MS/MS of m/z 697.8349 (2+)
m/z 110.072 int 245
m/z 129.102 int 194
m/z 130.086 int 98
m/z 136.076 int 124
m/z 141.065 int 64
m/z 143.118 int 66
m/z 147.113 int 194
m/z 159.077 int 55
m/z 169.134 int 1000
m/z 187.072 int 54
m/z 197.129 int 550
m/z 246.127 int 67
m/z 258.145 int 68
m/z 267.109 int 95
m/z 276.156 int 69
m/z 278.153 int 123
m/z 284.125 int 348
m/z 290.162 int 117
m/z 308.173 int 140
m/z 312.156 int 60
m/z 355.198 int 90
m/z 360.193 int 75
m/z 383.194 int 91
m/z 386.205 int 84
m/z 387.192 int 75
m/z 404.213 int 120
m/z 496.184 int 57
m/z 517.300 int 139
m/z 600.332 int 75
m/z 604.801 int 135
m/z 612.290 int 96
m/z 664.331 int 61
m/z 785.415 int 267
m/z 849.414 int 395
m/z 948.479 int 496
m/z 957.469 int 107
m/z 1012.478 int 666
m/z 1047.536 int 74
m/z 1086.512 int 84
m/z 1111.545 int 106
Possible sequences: {"ADPVYGQM(ox)IQEK": 0.99}
Mods: oxidation on M8; Error: +0.3 ppm; Intensity explained: 82%; Cleavages seen: 9 of 11; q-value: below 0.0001; Order taken from the database: A1-D2, G6-Q7
What each peak is:
m/z 110.072 int 245 ann unassigned
m/z 129.102 int 194 ann y1-H2O
m/z 130.086 int 98 ann y1-NH3
m/z 136.076 int 124 ann imm. Y
m/z 141.065 int 64 ann unassigned
m/z 143.118 int 66 ann unassigned
m/z 147.113 int 194 ann y1
m/z 159.077 int 55 ann a2
m/z 169.134 int 1000 ann internal PV-CO
m/z 187.072 int 54 ann b2
m/z 197.129 int 550 ann internal PV
m/z 246.127 int 67 ann unassigned
m/z 258.145 int 68 ann y2-H2O
m/z 267.109 int 95 ann unassigned
m/z 276.156 int 69 ann y2
m/z 278.153 int 123 ann unassigned
m/z 284.125 int 348 ann b3
m/z 290.162 int 117 ann unassigned
m/z 308.173 int 140 ann unassigned
m/z 312.156 int 60 ann internal DPV
m/z 355.198 int 90 ann a4
m/z 360.193 int 75 ann internal PVY
m/z 383.194 int 91 ann b4
m/z 386.205 int 84 ann y3-H2O
m/z 387.192 int 75 ann y3-NH3
m/z 404.213 int 120 ann y3
m/z 496.184 int 57 ann internal YGQM(ox)
m/z 517.300 int 139 ann y4
m/z 600.332 int 75 ann y5-CH4SO
m/z 604.801 int 135 ann y10²⁺
m/z 612.290 int 96 ann unassigned
m/z 664.331 int 61 ann y5
m/z 785.415 int 267 ann y7-CH4SO
m/z 849.414 int 395 ann y7
m/z 948.479 int 496 ann y8-CH4SO
m/z 957.469 int 107 ann unassigned
m/z 1012.478 int 666 ann y8
m/z 1047.536 int 74 ann unassigned
m/z 1086.512 int 84 ann unassigned
m/z 1111.545 int 106 ann y9

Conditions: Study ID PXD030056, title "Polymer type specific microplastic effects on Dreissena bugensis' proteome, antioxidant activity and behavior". The sample comes from Dreissena rostriformis bugensis. The protease used was trypsin. What were the spectra measured on? Q Exactive HF-X.